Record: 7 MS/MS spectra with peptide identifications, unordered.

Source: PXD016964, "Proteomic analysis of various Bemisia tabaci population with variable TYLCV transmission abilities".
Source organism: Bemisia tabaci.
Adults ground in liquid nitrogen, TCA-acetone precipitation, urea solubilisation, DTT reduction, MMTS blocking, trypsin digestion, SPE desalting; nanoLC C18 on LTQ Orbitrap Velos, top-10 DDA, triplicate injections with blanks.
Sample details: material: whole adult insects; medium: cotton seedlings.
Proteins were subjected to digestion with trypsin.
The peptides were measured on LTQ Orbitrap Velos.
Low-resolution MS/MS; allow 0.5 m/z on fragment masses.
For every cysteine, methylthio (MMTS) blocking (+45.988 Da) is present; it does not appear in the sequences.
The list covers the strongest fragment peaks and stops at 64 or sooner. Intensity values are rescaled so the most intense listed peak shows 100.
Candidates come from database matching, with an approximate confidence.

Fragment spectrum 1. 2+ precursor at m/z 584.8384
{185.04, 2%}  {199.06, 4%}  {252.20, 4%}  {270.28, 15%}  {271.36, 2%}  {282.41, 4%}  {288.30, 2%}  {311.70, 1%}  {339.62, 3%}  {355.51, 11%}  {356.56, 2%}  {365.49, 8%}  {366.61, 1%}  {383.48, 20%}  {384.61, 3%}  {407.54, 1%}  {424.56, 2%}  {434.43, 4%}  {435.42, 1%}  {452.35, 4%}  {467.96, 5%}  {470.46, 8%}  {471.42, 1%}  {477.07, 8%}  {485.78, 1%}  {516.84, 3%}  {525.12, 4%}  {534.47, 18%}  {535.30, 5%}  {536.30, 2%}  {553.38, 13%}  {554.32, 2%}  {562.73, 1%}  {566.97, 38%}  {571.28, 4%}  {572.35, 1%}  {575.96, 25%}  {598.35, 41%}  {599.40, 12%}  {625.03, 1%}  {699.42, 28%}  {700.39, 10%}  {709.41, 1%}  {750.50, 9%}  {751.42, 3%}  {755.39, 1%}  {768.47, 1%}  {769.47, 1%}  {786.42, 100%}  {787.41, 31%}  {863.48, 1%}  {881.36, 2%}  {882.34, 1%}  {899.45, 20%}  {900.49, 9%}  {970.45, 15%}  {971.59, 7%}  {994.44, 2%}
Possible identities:
  TPALSTPNVLR 0.99
Mass error: +0.9 ppm; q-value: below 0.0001; Residues whose order the peaks leave open: P7-V9, L10-R11
What each peak is:
mz,ion
288.30,y2
598.35,y5
699.42,y6
786.42,y7
899.45,y8
970.45,y9
534.47,y10++
199.06,b2
270.28,b3
383.48,b4
470.46,b5
571.28,b6
252.20,b3-H2O
452.35,b5-H2O
553.38,b6-H2O
575.96,precursor-H2O++
384.61,b4 isotope
471.42,b5 isotope
554.32,b6-H2O isotope
572.35,b6 isotope
599.40,y5 isotope
700.39,y6 isotope
787.41,y7 isotope
900.49,y8 isotope
971.59,y9 isotope

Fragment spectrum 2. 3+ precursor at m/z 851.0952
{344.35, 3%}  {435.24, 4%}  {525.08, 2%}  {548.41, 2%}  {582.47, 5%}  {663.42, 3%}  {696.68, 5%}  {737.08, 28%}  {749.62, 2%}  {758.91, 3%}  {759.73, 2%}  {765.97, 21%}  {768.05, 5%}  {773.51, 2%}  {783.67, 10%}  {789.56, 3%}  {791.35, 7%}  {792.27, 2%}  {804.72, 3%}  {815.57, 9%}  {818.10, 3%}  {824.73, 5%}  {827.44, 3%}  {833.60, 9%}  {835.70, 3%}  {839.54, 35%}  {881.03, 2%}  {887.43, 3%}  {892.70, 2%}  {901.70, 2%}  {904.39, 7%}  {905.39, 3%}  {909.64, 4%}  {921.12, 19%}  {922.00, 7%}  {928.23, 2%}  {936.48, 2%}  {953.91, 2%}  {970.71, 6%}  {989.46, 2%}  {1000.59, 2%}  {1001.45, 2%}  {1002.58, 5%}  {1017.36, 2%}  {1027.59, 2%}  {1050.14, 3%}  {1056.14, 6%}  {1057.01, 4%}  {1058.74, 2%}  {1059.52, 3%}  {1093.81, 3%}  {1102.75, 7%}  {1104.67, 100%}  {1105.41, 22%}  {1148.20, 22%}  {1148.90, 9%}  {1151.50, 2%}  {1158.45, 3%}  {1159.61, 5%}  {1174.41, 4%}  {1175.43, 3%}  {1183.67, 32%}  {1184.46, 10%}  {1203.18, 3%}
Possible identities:
  MTTSLNNNLSELDTLLQDLSNSK 0.90
Mass error: +6.1 ppm; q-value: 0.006; Residues whose order the peaks leave open: M1-L9, S10-L15, S20-S22
What each peak is:
mz,ion
435.24,y4
663.42,y6
791.35,y7
904.39,y8
989.46,b9
1002.58,b18++
1203.18,b22++
815.57,b15-H2O++
792.27,y7 isotope
905.39,y8 isotope

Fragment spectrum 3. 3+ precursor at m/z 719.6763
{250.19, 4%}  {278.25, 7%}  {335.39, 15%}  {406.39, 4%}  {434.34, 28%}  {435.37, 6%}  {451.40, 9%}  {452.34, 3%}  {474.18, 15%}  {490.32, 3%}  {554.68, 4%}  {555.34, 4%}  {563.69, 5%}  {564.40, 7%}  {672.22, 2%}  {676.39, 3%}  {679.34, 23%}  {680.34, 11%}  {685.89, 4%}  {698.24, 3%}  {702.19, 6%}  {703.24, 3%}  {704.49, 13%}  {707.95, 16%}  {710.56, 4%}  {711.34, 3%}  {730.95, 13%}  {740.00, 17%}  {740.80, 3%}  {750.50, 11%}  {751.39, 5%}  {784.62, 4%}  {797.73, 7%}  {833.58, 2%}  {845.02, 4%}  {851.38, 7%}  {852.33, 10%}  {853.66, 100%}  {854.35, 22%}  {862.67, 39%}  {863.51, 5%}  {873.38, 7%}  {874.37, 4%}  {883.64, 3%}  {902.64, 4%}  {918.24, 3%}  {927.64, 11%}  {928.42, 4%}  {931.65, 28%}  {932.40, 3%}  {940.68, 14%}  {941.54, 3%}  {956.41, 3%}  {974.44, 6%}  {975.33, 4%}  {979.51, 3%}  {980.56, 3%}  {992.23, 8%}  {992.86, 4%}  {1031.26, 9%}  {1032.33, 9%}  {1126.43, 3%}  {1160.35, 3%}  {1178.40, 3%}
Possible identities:
  NYGVPEEEIFQTADLFER 0.99
Mass error: +0.4 ppm; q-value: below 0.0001; Residues whose order the peaks leave open: N1-Y2, P5-F10, Q11-T12
What each peak is:
mz,ion
451.40,y3
564.40,y4
679.34,y5
750.50,y6
979.51,y8
862.67,y14++
940.68,y16++
278.25,b2
335.39,b3
434.34,b4
704.49,b12++
740.00,b13++
854.35,b15++
927.64,b16++
992.23,b17++
833.58,y7-H2O
931.65,y16-H2O++
730.95,b13-H2O++
250.19,a2
435.37,b4 isotope
452.34,y3 isotope
680.34,y5 isotope
751.39,y6 isotope

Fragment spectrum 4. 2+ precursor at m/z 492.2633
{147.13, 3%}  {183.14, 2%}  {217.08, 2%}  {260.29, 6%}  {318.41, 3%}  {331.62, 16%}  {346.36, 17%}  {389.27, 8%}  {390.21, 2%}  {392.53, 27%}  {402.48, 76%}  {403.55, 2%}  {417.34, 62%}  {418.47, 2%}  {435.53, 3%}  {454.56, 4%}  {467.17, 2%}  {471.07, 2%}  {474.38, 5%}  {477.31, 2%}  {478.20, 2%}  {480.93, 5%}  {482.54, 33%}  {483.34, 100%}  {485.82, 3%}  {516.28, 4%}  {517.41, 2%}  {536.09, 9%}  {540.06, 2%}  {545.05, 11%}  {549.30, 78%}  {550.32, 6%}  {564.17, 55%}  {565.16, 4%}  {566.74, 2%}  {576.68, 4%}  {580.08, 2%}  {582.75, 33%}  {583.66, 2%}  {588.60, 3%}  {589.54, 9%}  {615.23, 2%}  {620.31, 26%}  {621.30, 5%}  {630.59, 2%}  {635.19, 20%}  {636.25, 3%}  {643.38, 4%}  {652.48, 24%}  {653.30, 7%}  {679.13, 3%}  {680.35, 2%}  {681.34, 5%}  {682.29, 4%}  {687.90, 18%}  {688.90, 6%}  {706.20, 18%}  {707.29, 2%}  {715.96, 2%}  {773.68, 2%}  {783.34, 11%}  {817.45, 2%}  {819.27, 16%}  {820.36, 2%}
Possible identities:
  EAYAFAALK 0.99
Mass error: -0.3 ppm; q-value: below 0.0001; Residues whose order the peaks leave open: E1-A2
What each peak is:
mz,ion
147.13,y1
260.29,y2
402.48,y4
549.30,y5
620.31,y6
783.34,y7
392.53,y7++
346.36,b3-H2O
417.34,b4-H2O
564.17,b5-H2O
635.19,b6-H2O
706.20,b7-H2O
819.27,b8-H2O
483.34,precursor-H2O++
403.55,y4 isotope
418.47,b4-H2O isotope
550.32,y5 isotope
565.16,b5-H2O isotope
621.30,y6 isotope
636.25,b6-H2O isotope
707.29,b7-H2O isotope
820.36,b8-H2O isotope

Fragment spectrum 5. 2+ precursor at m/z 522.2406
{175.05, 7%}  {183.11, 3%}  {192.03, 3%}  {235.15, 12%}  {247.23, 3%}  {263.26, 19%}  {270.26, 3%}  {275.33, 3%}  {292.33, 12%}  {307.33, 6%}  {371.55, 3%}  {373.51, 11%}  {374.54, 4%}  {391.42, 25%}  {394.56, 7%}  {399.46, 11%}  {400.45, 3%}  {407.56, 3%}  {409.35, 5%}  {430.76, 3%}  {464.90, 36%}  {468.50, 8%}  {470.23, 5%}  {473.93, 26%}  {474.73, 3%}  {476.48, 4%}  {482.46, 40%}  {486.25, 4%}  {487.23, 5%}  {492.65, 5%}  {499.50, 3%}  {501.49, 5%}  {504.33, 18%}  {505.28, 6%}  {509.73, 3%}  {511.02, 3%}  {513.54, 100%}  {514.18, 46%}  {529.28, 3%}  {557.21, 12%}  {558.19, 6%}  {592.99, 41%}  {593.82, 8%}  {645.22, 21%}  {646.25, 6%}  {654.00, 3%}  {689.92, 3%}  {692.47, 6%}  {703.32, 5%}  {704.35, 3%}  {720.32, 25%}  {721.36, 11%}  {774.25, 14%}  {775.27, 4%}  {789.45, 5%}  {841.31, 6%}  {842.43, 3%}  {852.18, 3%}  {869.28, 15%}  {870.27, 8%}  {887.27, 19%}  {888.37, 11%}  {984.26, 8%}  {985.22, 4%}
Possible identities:
  RLESAYCR 0.99
Mass error: -2.1 ppm; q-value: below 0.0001; Residues whose order the peaks leave open: none
What each peak is:
mz,ion
175.05,y1
487.23,y3
645.22,y5
774.25,y6
887.27,y7
486.25,b4
557.21,b5
720.32,b6
869.28,b7
703.32,b6-NH3
529.28,a5
841.31,a7
513.54,precursor-H2O++
514.18,precursor-NH3++
646.25,y5 isotope
704.35,b6-NH3 isotope
721.36,b6 isotope
775.27,y6 isotope
888.37,y7 isotope

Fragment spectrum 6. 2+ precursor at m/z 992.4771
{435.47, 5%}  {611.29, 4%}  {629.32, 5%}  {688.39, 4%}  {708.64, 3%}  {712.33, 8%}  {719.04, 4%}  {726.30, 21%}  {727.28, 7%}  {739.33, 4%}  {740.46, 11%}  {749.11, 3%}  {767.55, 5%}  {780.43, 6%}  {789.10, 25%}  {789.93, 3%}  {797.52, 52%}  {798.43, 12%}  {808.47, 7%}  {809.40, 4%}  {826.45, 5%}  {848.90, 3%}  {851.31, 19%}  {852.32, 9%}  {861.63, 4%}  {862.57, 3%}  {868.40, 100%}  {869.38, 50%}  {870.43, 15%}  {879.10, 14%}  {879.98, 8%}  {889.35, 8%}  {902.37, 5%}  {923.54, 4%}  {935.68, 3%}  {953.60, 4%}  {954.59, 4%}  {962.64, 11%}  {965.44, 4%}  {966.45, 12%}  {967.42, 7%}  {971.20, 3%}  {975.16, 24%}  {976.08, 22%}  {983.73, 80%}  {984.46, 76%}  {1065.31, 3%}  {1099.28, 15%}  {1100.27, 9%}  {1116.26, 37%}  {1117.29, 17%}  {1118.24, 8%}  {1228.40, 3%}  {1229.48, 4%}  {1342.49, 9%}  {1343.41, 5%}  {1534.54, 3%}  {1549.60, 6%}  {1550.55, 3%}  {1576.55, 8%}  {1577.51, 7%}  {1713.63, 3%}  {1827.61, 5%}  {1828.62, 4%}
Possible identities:
  NIYPHNYVDYNRYPR 0.99
Mass error: +0.5 ppm; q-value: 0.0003; Residues whose order the peaks leave open: H5-N6, V8-D9, Y10-R12, Y13-R15
What each peak is:
mz,ion
868.40,y6
749.11,y11++
797.52,y12++
879.10,y13++
935.68,y14++
739.33,b6
902.37,b7
1116.26,b9
1549.60,b12
851.31,y6-NH3
965.44,y7-H2O
966.45,y7-NH3
1228.40,y9-NH3
1342.49,y10-NH3
1099.28,b9-NH3
983.73,precursor-H2O++
852.32,y6-NH3 isotope
869.38,y6 isotope
967.42,y7-NH3 isotope
1100.27,b9-NH3 isotope
1117.29,b9 isotope
1343.41,y10-NH3 isotope
1550.55,b12 isotope

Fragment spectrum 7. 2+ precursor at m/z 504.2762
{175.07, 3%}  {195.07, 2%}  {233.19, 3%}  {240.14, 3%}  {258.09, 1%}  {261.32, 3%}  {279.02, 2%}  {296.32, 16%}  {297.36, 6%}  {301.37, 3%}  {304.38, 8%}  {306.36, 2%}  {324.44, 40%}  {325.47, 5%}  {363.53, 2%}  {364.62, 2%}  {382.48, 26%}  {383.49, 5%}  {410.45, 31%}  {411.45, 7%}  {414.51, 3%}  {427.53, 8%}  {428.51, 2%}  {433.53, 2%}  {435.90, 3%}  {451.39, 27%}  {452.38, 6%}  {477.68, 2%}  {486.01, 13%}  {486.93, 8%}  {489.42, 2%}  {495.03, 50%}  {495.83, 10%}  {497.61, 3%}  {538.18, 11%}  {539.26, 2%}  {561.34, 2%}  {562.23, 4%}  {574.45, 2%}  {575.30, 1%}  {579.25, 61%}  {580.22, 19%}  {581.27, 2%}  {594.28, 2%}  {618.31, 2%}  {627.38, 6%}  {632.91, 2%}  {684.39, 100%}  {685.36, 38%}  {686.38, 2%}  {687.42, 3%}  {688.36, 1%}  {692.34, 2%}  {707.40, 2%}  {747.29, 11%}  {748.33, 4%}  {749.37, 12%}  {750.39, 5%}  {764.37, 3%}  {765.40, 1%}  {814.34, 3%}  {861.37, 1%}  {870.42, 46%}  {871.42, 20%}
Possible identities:
  HWGGGVLGPK 0.99
Mass error: +3.0 ppm; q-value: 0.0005; Residues whose order the peaks leave open: G4-V6, P9-K10
What each peak is:
mz,ion
301.37,y3
627.38,y7
684.39,y8
870.42,y9
435.90,y9++
594.28,b6
707.40,b7
764.37,b8
296.32,a2
685.36,y8 isotope
765.40,b8 isotope
871.42,y9 isotope